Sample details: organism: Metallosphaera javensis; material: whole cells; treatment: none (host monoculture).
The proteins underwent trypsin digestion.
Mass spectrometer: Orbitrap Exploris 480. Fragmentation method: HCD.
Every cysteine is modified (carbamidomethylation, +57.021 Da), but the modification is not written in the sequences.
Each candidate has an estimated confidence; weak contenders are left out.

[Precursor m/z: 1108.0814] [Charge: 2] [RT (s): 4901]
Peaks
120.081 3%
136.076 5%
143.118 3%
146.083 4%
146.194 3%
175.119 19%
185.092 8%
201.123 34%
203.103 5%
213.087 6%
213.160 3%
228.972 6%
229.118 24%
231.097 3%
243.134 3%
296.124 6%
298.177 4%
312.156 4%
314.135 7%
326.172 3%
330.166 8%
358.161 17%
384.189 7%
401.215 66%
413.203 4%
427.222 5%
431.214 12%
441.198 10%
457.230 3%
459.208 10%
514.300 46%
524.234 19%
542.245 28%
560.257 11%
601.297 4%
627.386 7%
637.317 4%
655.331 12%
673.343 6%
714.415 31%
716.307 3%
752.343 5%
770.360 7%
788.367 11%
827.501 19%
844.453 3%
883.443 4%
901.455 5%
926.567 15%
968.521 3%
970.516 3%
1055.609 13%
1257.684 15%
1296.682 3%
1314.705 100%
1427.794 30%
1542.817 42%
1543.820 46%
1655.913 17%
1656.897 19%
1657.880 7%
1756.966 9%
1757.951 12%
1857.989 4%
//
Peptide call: DIETTLDIGW(+15.99)EVLSILPER
Confidence: 0.90
Modifications: oxidation on W10 | Calculated mass: 2214.1420 Da | Intensity explained: 83% | Cleavages seen: 16 of 18 | Neutral mass: 2214.148 Da | Order not shown by the fragments: D1-I2, P17-E18
Marked peaks: y(1) = 175.119 | internal TT-H2O = 185.092 | a(2) = 201.123 | internal TT = 203.103 | internal ET-H2O = 213.087 | internal VL = 213.160 | b(2) = 229.118 | internal ET = 231.097 | internal IE = 243.134 | a(3) = 330.166 | b(3) = 358.161 | y(3)-NH3 = 384.189 | y(3) = 401.215 | a(4) = 431.214 | b(4)-H2O = 441.198 | b(4) = 459.208 | y(4) = 514.300 | b(5)-H2O = 542.245 | b(5) = 560.257 | y(5) = 627.386 | b(6)-H2O = 655.331 | b(6) = 673.343 | y(6) = 714.415 | b(7)-H2O = 770.360 | b(7) = 788.367 | y(7) = 827.501 | b(8)-H2O = 883.443 | b(8) = 901.455 | y(8) = 926.567 | y(9) = 1055.609 | y(10) = 1257.684 | y(11) = 1314.705 | y(12) = 1427.794 | y(13) = 1542.817 | y(13) 13C = 1543.820 | y(14) = 1655.913 | y(15) = 1756.966 | y(16) = 1857.989